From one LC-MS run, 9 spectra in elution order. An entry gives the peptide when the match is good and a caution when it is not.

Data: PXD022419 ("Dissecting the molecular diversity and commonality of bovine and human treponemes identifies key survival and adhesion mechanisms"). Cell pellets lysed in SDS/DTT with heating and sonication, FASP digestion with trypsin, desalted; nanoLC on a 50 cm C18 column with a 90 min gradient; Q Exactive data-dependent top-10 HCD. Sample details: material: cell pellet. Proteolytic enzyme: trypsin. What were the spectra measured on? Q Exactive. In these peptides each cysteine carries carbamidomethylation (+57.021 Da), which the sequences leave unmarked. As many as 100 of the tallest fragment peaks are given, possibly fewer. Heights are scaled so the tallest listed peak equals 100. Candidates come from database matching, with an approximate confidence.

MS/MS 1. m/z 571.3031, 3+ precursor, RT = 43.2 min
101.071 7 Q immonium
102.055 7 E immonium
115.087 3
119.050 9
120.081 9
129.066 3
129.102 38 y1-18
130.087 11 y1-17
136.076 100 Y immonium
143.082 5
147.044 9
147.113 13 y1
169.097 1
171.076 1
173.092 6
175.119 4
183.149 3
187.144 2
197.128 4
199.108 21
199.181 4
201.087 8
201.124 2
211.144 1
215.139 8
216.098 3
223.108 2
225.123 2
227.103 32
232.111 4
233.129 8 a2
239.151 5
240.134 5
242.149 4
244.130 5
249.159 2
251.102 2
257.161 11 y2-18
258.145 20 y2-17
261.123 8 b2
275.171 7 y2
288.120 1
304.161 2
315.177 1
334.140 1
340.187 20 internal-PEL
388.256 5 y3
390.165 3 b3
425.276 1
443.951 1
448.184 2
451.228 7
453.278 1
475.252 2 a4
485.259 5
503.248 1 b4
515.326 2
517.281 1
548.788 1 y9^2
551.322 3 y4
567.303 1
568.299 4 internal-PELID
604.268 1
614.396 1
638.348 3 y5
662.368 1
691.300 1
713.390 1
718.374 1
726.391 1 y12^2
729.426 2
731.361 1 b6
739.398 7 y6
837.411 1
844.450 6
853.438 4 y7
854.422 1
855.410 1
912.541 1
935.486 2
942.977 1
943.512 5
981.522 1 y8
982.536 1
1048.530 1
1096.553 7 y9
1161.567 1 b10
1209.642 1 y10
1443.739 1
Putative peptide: YPELIDKNTSYIQK
P(correct): 0.99
Calculated mass: 1710.8829 Da

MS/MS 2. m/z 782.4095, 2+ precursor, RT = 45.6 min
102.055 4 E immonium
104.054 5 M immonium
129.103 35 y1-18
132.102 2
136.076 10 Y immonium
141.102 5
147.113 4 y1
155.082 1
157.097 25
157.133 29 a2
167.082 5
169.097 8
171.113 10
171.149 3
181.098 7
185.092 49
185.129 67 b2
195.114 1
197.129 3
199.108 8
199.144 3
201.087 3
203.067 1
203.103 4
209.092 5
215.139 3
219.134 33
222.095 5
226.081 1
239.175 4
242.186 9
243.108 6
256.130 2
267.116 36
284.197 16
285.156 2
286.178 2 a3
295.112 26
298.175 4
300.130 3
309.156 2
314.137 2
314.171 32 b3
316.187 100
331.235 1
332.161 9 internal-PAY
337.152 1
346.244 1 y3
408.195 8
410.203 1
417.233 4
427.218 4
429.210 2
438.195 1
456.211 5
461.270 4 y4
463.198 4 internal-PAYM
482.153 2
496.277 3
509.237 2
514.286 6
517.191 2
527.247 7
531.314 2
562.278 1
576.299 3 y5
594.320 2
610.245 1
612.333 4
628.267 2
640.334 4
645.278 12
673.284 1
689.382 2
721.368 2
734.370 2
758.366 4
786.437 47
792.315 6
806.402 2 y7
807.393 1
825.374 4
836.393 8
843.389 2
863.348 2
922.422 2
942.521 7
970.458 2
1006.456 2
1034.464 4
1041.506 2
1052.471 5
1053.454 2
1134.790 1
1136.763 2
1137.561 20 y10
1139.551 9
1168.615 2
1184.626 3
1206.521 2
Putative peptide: LAEIPAYMVDDAKK
P(correct): 0.99
Calculated mass: 1562.8014 Da
Further peaks fit a co-eluting peptide: MYLKGQDSEPTPSL/2 at m/z 783.38, with y1 = 132.102, y2 = 219.134, b2 = 295.112, y3 = 316.187, b3 = 408.195, y4 = 417.233, y5 = 514.286, b6 = 721.368, b7 = 836.393, b9 = 1052.471

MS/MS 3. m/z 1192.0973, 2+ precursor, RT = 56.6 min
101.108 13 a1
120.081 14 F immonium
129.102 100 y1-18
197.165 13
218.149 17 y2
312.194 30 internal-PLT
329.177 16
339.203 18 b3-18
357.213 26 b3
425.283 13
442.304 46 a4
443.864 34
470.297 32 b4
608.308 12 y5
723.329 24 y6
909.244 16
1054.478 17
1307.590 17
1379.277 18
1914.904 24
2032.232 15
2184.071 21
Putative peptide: KLDIPLTFKDCTEVDFNEAK
P(correct): 0.90
Calculated mass: 2382.1777 Da

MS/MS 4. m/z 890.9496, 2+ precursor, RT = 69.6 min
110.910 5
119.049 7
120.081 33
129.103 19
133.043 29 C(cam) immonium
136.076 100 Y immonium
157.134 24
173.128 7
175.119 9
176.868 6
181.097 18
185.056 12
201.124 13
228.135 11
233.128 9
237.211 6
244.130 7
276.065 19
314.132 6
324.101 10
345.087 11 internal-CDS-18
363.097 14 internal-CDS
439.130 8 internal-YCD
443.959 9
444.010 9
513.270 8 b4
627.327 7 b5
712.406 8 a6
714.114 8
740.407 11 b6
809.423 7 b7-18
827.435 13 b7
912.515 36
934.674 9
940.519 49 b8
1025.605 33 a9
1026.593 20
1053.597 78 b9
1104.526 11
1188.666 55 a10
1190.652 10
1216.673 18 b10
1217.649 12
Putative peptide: DRLQNLSLLYCDSAL
P(correct): 0.99
Calculated mass: 1779.8825 Da

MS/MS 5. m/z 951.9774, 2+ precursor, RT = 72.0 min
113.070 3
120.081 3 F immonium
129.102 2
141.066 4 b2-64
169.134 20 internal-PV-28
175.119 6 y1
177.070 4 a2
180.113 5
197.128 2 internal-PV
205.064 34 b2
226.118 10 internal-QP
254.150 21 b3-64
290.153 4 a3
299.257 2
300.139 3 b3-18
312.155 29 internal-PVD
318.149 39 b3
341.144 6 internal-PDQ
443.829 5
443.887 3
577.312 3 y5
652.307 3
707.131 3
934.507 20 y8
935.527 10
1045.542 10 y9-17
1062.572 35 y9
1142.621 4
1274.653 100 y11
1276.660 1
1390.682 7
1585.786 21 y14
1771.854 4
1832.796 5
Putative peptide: M[+15.9949]GLPVDPDQPLFGMITR
P(correct): 0.90
Calculated mass: 1901.9379 Da

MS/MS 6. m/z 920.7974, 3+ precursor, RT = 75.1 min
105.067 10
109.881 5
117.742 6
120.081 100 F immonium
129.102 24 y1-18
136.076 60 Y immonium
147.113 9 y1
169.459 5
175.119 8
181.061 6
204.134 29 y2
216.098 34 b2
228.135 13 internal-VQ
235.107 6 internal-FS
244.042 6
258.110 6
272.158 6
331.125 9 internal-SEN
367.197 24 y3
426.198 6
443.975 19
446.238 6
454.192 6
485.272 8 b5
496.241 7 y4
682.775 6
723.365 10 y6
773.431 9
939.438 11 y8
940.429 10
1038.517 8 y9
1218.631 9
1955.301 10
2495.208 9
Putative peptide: SQIGVVQQDVYLFSGTVSENIEYGK
P(correct): 0.90
Calculated mass: 2759.3654 Da

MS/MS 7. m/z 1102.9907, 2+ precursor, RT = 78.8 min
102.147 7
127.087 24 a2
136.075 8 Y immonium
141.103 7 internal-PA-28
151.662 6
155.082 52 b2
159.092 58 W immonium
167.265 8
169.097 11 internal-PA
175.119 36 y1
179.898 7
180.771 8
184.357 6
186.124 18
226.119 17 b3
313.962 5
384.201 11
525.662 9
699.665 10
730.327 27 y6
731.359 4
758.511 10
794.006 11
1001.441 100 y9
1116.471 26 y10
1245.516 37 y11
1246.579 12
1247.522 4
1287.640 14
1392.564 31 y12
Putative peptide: GPAWSNSLFEDAAEFGYGMR
P(correct): 0.90
Calculated mass: 2203.9633 Da

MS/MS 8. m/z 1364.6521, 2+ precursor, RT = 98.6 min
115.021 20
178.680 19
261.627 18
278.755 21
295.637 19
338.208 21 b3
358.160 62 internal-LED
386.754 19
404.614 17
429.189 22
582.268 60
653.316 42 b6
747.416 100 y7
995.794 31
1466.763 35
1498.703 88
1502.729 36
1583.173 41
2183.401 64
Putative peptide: [-17.0265]-QILEDAMDFALGGTGSTGSFPYGAALR
P(correct): 0.60

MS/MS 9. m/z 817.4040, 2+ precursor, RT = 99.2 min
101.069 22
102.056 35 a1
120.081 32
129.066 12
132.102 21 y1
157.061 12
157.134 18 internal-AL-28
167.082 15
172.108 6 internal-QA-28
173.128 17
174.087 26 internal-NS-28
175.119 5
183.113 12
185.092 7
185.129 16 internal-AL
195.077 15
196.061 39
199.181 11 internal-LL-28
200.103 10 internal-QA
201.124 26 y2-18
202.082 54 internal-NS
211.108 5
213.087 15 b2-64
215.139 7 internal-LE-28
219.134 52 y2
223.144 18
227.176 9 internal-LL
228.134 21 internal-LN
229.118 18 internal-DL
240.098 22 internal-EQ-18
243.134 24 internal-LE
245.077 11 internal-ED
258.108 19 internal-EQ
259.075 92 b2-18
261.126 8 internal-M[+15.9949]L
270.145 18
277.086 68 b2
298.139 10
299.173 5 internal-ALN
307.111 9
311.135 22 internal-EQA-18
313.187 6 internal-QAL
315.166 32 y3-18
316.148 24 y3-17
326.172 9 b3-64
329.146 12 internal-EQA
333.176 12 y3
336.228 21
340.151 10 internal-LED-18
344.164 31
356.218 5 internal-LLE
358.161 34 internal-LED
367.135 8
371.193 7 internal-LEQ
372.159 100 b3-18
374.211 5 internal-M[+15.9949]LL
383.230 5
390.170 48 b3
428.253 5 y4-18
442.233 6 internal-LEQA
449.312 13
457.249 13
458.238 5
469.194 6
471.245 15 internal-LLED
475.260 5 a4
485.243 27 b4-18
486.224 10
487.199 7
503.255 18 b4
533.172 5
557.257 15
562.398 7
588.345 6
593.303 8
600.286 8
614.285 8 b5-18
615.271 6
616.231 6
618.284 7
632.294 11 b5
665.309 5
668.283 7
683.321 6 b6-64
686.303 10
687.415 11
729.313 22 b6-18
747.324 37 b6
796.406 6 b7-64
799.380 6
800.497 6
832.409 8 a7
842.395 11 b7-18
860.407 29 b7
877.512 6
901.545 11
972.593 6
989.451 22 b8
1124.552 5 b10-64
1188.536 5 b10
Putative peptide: EM[+15.9949]LLEDLEQALNSL
P(correct): 0.99
Calculated mass: 1632.7917 Da